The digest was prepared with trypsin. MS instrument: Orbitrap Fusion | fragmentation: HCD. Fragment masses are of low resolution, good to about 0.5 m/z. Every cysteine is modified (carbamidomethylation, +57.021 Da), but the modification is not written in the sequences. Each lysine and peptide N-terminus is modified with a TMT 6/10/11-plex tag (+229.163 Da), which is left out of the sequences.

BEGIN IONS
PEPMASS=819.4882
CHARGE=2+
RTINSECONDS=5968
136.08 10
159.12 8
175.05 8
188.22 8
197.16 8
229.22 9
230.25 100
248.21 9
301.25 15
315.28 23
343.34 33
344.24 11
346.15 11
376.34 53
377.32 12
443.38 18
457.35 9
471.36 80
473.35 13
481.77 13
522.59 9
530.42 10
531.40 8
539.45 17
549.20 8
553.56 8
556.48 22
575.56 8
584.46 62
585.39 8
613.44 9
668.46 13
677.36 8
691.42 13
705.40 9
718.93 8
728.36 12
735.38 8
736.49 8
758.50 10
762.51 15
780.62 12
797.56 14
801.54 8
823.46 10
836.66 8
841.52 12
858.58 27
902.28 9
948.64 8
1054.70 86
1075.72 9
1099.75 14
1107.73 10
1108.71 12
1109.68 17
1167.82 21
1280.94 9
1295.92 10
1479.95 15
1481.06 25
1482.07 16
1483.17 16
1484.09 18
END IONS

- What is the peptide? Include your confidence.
  1) LQLPVW[Trp->Kynurenin]EYK (confidence 90%)

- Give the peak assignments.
  136.08 Y immonium, 315.28 a1, 343.34 b1, 376.34 y1, 377.32 y1 isotope, 443.38 a2, 471.36 b2, 539.45 y2, 556.48 a3, 575.56 y7-H2O 2+, 584.46 b3, 585.39 b3 isotope, 668.46 y3, 762.51 b5-H2O, 780.62 b5, 841.52 y4-NH3, 858.58 y4, 1054.70 y6, 1099.75 b7, 1167.82 y7, 1295.92 y8